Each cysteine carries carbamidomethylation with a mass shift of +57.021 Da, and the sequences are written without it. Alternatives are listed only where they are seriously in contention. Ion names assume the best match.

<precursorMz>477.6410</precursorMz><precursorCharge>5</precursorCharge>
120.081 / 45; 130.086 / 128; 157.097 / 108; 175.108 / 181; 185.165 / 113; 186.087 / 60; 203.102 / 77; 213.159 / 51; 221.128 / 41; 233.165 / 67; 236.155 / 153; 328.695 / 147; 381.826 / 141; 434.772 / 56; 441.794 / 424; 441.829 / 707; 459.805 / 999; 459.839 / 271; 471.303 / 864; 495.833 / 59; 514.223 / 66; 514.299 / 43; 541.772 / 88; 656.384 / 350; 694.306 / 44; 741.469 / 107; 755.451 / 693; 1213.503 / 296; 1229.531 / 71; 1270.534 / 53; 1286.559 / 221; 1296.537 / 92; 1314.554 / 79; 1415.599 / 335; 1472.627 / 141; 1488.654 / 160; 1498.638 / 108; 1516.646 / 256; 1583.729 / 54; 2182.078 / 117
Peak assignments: 471.303 = y4+; 236.155 = y4++; 656.384 = y6+; 328.695 = y6++; 755.451 = y7+; 434.772 = y8++; 2182.078 = y20+; 203.102 = b2+; 1229.531 = b11+; 1286.559 = b12+; 1415.599 = b13+; 1516.646 = b14+; 1498.638 = b14-H2O+; 175.108 = a2+; 1488.654 = a14+; 157.097 = internal VG; 185.165 = internal LV-CO; 186.087 = internal GQ; 213.159 = internal LV
Candidates:
- TTPSIIAYTQDGETLVGQPAKR and a calcium ion in place of two protons (+37.947 Da), position not fixed by the fragments, 40%
Precursor neutral mass: 2383.169 Da

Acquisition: The protein sample was treated with trypsin for digestion. MS/MS acquired on Orbitrap Fusion Lumos. Fragment peaks have been charge-reduced to 1+ wherever their charge could be determined.